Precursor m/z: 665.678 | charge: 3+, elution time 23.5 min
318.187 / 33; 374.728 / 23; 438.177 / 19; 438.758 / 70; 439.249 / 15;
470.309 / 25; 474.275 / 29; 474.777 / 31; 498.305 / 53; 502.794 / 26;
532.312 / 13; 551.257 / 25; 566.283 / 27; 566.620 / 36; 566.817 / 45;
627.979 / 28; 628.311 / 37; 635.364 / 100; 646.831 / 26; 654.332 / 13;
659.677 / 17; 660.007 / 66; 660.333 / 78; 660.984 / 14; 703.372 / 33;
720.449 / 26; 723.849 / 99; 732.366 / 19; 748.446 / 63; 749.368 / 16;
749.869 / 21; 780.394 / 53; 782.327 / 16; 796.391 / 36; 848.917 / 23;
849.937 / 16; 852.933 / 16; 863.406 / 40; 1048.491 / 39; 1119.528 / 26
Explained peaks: 318.187 is b5++, 374.728 is b6++, 438.758 is b7++, 470.309 is a4, 474.275 is b8++, 474.777 is b8++ isotope, 498.305 is b4, 502.794 is b9++, 532.312 is y5, 551.257 is y11-H2O++, 566.817 is b10++, 635.364 is b5, 646.831 is b11++, 659.677 is prec-H2O+++, 660.007 is prec-NH3+++, 703.372 is y7, 720.449 is a6, 723.849 is b13-NH3++, 732.366 is b13++, 748.446 is b6, 749.368 is y14++, 749.869 is y14++ isotope, 796.391 is b14++, 852.933 is b15++, 863.406 is y8, 1048.491 is y10, 1119.528 is y11
Proposed sequence: REIVHLQAGQC[Carbamidomethyl]GNQIGSK 50% / REIVHIQAGQC[Carbamidomethyl]GNQIGSK 50%
The sequence fits with Ile and with Leu.

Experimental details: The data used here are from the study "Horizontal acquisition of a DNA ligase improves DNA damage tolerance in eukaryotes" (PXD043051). Origin (species): Adineta vaga. Sample details: material: whole animal soluble protein extract. The digestion used trypsin. MS instrument: timsTOF Pro.